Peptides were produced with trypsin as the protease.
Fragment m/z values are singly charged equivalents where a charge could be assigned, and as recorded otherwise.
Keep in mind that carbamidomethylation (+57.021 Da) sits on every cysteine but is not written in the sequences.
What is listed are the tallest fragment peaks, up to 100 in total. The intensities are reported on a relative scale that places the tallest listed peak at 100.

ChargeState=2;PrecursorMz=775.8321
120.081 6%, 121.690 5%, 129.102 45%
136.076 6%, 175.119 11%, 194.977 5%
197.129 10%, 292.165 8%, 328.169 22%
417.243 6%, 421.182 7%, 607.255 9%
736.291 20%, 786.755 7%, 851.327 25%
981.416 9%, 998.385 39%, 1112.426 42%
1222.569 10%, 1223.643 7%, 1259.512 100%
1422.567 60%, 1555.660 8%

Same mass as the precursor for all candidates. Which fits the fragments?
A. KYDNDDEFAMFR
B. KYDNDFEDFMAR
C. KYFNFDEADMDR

C, sequence KYFNFDEADMDR. The counts of b and y ions that match are 4 for A, 4 for B and 10 for C.

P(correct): 99%
Assigned peaks: 175.12 y1, 421.18 y3, 607.26 y5, 736.29 y6, 851.33 y7, 998.39 y8, 1112.43 y9, 1259.51 y10, 1422.57 y11, 292.17 b2, 120.08 imm F, 136.08 imm Y